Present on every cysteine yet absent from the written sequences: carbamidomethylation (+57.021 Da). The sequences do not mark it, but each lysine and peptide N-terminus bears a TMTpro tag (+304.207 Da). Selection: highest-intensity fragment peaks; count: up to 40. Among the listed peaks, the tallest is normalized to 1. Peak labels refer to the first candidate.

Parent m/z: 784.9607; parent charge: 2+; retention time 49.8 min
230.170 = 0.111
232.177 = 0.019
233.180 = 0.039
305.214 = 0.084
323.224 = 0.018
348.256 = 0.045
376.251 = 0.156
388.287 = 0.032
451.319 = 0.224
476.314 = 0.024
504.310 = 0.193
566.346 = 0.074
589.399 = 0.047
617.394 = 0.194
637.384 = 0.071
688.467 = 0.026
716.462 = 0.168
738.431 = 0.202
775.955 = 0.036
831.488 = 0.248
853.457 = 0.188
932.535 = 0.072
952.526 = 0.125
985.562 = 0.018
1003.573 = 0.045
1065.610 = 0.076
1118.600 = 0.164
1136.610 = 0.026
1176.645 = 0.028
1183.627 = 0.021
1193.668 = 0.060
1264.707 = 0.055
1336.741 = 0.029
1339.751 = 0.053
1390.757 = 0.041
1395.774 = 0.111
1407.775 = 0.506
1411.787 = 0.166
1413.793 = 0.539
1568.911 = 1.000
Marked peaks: 451.319 = y(1) | 566.346 = y(2) | 637.384 = y(3) | 738.431 = y(4) | 853.457 = y(5) | 952.526 = y(6) | 1065.610 = y(7) | 1193.668 = y(8) | 376.251 = b(1) | 504.310 = b(2) | 617.394 = b(3) | 716.462 = b(4) | 831.488 = b(5) | 932.535 = b(6) | 1003.573 = b(7) | 1118.600 = b(8) | 1176.645 = y(8)-NH3 | 985.562 = b(7)-H2O | 348.256 = a(1) | 476.314 = a(2) | 589.399 = a(3) | 688.467 = a(4) | 775.955 = prec-H2O 2+ | 1568.911 = prec | 305.214 = whole tag
Sequence: AQLVDTADK
Chance of being right: 99%
Could also be: nothing close
Mods: only the fixed ones; Intensity explained: 67%; Backbone bonds with an ion: 8 of 8; Observed mass: 1567.907 Da; Order taken from the database: none

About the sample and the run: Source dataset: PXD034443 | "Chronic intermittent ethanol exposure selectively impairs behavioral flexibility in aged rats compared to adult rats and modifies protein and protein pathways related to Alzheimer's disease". The biological material was derived from Rattus norvegicus. The sample: material: hippocampus; time: young adult (8 weeks old at start); tmt mix: ethanol gavage and water gavage rats; fraction: 24. Digestion of the proteins employed trypsin. Acquired on Q Exactive HF.